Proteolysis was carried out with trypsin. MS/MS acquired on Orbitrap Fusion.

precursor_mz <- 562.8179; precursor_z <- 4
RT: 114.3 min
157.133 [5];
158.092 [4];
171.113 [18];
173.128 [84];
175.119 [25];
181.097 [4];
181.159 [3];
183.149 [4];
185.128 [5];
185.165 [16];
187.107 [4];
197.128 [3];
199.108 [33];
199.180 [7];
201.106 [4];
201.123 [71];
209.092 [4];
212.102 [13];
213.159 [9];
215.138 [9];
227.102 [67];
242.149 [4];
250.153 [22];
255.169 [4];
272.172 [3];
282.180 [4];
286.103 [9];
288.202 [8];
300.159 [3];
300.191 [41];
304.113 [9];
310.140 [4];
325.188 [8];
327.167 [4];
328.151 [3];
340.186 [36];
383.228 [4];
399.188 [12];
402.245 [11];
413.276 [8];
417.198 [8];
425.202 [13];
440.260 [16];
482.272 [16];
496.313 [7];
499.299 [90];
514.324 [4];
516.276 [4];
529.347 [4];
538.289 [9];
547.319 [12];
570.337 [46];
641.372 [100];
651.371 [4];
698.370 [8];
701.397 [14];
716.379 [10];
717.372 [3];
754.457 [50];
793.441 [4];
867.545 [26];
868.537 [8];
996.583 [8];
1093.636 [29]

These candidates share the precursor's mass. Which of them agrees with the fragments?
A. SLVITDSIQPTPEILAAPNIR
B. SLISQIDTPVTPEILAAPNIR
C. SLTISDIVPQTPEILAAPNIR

SLVITDSIQPTPEILAAPNIR, choice A.

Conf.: 0.99
Identified fragments: 641.37 y6 | 499.30 y4 | 173.13 a2 | 201.12 b2 | 227.10 PE internal | 754.46 y7 | 570.34 y5 | 300.19 b3 | 340.19 PEI internal | 199.11 PT internal | 1093.64 y10 | 867.55 y8 | 175.12 y1 | 250.15 y4^2 | 171.11 PT-28 internal | 185.17 LV-28 internal | 482.27 y4-17 | 701.40 y13-18^2 | 212.10 PN internal | 425.20 PTPE internal | 547.32 y10^2 | 402.25 y3 | 716.38 b7 | 213.16 LV internal | 304.11 TDS internal | 215.14 IT internal | 538.29 PTPEI internal | 286.10 TDS-18 internal | 417.20 ITDS internal | 413.28 b4 | 698.37 b7-18 | 996.58 y9 | 288.20 y2 | 325.19 PNI internal | 496.31 b5-18 | 185.13 LA internal | 157.13 LA-28 internal | 158.09 y1-17 | 181.10 PT-18 internal | 310.14 TPE-18 internal | 282.18 b3-18 | 514.32 b5 | 651.37 PTPEIL internal | 327.17 QPT internal | 242.15 IQ internal | 209.09 PE-18 internal | 197.13 IT-18 internal | 328.15 TPE internal